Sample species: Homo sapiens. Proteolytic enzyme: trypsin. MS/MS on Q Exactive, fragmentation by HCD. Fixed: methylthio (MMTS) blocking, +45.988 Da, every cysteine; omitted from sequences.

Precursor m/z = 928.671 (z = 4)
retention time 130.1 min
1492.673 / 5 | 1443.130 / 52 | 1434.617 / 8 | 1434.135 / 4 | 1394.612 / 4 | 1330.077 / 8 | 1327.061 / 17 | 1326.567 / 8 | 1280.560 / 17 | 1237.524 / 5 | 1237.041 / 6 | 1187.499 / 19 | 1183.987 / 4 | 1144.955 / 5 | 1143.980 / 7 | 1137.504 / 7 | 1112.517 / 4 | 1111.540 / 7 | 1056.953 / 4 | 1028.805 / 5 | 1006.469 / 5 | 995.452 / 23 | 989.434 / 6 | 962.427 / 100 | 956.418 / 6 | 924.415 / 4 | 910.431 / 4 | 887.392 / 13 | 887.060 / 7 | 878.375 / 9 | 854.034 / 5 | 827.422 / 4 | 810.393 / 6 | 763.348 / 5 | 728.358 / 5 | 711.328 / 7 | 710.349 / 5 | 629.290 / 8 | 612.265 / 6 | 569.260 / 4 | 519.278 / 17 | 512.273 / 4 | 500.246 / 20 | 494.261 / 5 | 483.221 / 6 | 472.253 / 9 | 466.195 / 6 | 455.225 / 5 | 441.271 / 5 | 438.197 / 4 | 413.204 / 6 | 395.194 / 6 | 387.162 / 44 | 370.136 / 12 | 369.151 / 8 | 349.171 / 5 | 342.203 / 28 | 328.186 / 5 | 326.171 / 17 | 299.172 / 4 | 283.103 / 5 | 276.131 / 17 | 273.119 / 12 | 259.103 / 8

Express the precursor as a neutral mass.
A neutral mass of 3710.655 Da follows from (m/z − 1.00728) × 4.

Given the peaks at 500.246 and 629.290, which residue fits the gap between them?
Observed difference: 129.044. Matching residue: glutamate (E). Residue mass: 129.043.

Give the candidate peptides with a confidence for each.
NSGQIEVVPEVSVSSSHSSVSSCLEMKDEDGLDSK (0.99)

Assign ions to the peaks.
ion	m/z
b3	259.103
int. SGQ	273.119
int. GQI	299.172
int. VPE	326.171
int. EVV	328.186
int. IEV	342.203
y3	349.171
b4-H2O	369.151
b4-NH3	370.136
b4	387.162
int. PEVS	413.204
int. IEVV	441.271
a5	472.253
b5-NH3	483.221
b5	500.246
int. PEVSV	512.273
y5	519.278
y10++	569.260
b6-NH3	612.265
b6	629.290
b7-H2O	710.349
b7-NH3	711.328
b7	728.358
y7	763.348
b8-NH3	810.393
b8	827.422
y24+++	854.034
y8	878.375
y25+++	887.060
y25+++ M+1	887.392
prec-NH3++++	924.415
y27+++	962.427
y9-NH3	989.434
y28+++	995.452
y9	1006.469
y19++	1056.953
y10	1137.504
y21++	1143.980
y22++	1187.499
y23++	1237.041
y24++	1280.560
y25++	1330.077
y26++	1394.612
y27-H2O++	1434.135
y27-NH3++	1434.617
y27++	1443.130
y28++	1492.673